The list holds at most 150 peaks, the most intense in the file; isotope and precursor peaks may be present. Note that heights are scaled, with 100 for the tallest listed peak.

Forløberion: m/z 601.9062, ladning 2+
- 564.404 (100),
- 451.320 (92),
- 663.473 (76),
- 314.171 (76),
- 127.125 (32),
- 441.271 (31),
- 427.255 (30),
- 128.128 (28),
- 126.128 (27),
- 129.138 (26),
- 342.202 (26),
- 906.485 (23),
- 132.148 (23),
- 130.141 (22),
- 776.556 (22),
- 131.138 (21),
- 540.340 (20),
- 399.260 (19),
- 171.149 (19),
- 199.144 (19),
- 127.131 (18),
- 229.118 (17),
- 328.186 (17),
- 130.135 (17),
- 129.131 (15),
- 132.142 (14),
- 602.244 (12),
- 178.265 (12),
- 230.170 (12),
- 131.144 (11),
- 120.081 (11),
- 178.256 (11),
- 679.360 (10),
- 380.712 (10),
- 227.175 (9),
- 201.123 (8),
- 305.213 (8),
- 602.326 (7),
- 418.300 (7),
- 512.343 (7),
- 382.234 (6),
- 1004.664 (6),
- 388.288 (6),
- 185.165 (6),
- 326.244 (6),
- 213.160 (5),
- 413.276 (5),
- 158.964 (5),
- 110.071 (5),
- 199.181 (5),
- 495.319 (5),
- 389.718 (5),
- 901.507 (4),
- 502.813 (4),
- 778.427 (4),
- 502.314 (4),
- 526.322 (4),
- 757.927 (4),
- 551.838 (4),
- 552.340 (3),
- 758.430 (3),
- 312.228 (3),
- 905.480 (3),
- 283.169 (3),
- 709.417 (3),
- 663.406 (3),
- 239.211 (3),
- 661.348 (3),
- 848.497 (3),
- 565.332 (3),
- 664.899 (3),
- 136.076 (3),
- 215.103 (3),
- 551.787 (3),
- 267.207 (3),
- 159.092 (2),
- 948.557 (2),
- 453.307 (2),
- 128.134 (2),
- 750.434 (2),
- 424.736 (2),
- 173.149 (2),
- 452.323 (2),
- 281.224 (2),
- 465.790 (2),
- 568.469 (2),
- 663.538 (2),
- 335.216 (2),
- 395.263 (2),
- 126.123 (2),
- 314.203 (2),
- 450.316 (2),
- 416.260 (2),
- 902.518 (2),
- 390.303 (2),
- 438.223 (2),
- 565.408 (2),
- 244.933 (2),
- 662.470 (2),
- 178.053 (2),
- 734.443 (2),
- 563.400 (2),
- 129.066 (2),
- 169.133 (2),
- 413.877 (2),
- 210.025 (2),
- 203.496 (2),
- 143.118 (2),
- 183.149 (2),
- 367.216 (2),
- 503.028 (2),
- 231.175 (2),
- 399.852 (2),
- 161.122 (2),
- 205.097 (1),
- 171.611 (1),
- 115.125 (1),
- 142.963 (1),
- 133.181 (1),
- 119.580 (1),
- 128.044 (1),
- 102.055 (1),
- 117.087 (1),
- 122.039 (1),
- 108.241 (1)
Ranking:
  VVDLLVIK(tmtpro) (high)
Modified residues: a TMTpro tag on K8; Calculated monoisotopic mass: 1201.7971 Da; Mass error: +0.7 ppm; Bond coverage: 6 of 7; Taxon: Mus musculus; Precursor neutral mass: 1201.798 Da; Order not shown by the fragments: none
Assigned peaks: tag reporter 126.123; tag reporter 126.128; tag reporter 127.125; tag reporter 127.131; tag reporter 128.128; tag reporter 128.134; tag reporter 129.131; tag reporter 129.138; tag reporter 130.135; tag reporter 130.141; tag reporter 131.138; tag reporter 131.144; tag reporter 132.142; tag reporter 132.148; a2 171.149; internal LV-CO 185.165; b2 199.144; internal LL-CO 199.181; internal DL-CO 201.123; internal LV 213.160; internal VD 215.103; internal LL 227.175; internal DL 229.118; tag ion 305.213; b3 314.171; internal LLV 326.244; internal VDL 328.186; internal DLL 342.202; a4 399.260; b4 427.255; internal VDLL 441.271; y1 451.320; y1+i 452.323; a5 512.343; b5 540.340; y2 564.404; y2+i 565.408; y3 663.473; y4 776.556; y6 1004.664

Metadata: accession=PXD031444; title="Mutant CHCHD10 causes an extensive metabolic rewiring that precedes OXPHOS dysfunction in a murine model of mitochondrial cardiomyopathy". Taxon: Mus musculus. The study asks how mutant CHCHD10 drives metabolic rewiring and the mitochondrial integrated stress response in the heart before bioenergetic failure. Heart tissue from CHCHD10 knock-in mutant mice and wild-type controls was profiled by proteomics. Sample conditions: material: heart. Proteolysis: trypsin. The peptide ions were fragmented by HCD; the mass spectrometer was Orbitrap Fusion Lumos.